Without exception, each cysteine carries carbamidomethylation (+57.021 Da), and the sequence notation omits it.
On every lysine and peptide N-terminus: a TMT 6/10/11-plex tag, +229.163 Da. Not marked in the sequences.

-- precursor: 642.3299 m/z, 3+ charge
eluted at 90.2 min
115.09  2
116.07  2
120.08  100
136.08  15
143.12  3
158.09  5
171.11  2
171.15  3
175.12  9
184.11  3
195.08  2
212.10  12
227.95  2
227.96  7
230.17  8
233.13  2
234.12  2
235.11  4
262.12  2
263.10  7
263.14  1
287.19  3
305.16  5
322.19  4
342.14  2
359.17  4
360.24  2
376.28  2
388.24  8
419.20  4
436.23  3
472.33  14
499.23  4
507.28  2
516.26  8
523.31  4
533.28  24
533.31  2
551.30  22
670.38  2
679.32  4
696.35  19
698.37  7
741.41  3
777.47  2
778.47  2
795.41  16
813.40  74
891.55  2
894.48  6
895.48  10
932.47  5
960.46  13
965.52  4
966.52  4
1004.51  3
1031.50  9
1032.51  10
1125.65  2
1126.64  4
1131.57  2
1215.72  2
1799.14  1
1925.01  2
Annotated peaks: y1 +R = 175.12, y2 +F = 322.19, y3 +N = 436.23, y4 +P = 533.28, y5 +Y = 696.35, y6 +V = 795.41, y7 +V = 894.48, y8 +A = 965.52, b1 +G = 287.19, b2 +T = 388.24, b3 +Y = 551.30, b4 +F = 698.37, b5 +D = 813.40, b6 +F = 960.46, b7 +A = 1031.50, y1-17 = 158.09, y2-17 = 305.16, y3-17 = 419.20, y4-17 = 516.26, y5-17 = 679.32, a2 = 360.24, a3 = 523.31, a4 = 670.38, a6 = 932.47, internal-AV-28 = 143.12, internal-AV = 171.11, internal-PN-28 = 184.11, internal-PN = 212.10, internal-NF-28 = 234.12, internal-FD-28 = 235.11, internal-NF = 262.12, internal-FD = 263.10, internal-VY = 263.14, internal-PNF = 359.17, immonium F = 120.08, immonium Y = 136.08, cleaved tag = 230.17, y8 13C = 966.52, b7 13C = 1032.51
Shortlist:
1) GTYFDFAVVYPNFR: 99%
PTMs: only the fixed ones | Calculated mass: 1923.9722 Da | Precursor mass error: -2.3 ppm | Intensity explained: 85% | Organism: Drosophila melanogaster | Precursor neutral mass: 1923.968 Da | Stretches of unproven order: none

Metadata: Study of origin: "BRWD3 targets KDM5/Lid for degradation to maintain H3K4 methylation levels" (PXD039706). The sample comes from Drosophila melanogaster. Sample conditions: material: embryos; time: 18-24 h after egg laying; extract: anti-HA immunoprecipitation; mixed conditions: BRWD3-HA IP and Oregon-R control IP, 3 replicates each. The sample was digested using trypsin. Fragmentation was carried out by HCD, with Orbitrap Fusion as the instrument.